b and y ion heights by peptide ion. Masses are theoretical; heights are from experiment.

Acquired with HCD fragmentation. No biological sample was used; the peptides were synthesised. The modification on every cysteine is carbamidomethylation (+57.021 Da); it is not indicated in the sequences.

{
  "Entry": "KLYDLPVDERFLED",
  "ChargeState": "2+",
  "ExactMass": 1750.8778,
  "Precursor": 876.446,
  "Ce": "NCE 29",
  "msms": [[242.186, 18, "b2"], [263.087, 1, "y2"], [405.250, 18, "b3"], [520.277, 34, "b4"], [560.269, 5, "y9^2+"], [616.812, 2, "y10^2+"], [633.361, 44, "b5"], [679.341, 7, "y5"], [688.864, 2, "b11^2+"], [730.413, 1, "b6"], [745.406, 6, "b12^2+"], [808.384, 41, "y6"], [809.927, 11, "b13^2+"], [812.399, 1, "y13^2+"], [829.482, 3, "b7"], [923.411, 7, "y7"], [944.509, 10, "b8"], [1022.479, 5, "y8"], [1119.532, 100, "y9"], [1232.616, 22, "y10"], [1347.643, 6, "y11"]]
}

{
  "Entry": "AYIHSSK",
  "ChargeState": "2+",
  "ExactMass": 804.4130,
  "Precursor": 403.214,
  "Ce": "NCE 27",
  "msms": [[147.113, 14, "y1"], [229.622, 8, "y4^2+"], [234.145, 6, "y2"], [235.108, 44, "b2"], [286.164, 22, "y5^2+"], [321.177, 36, "y3"], [348.192, 1, "b3"], [367.695, 39, "y6^2+"], [458.236, 65, "y4"], [485.251, 4, "b4"], [571.320, 100, "y5"], [734.383, 22, "y6"]]
}

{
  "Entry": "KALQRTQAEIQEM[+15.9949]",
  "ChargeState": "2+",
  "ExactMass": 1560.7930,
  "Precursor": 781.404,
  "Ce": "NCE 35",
  "msms": [[166.053, 100, "y1"], [200.139, 8, "b2"], [295.096, 34, "y2"], [313.223, 5, "b3"], [413.748, 4, "b7^2+"], [423.154, 16, "y3"], [449.267, 9, "b8^2+"], [513.788, 83, "b9^2+"], [536.238, 9, "y4"], [570.330, 38, "b10^2+"], [597.383, 9, "b5"], [634.359, 40, "b11^2+"], [698.431, 7, "b6"], [698.881, 29, "b12^2+"], [717.356, 6, "y12^2+"], [826.489, 19, "b7"], [897.526, 20, "b8"], [1026.569, 100, "b9"], [1139.653, 46, "b10"], [1249.584, 3, "y10"], [1267.712, 31, "b11"], [1362.668, 3, "y11"], [1396.754, 7, "b12"], [1433.705, 4, "y12"]]
}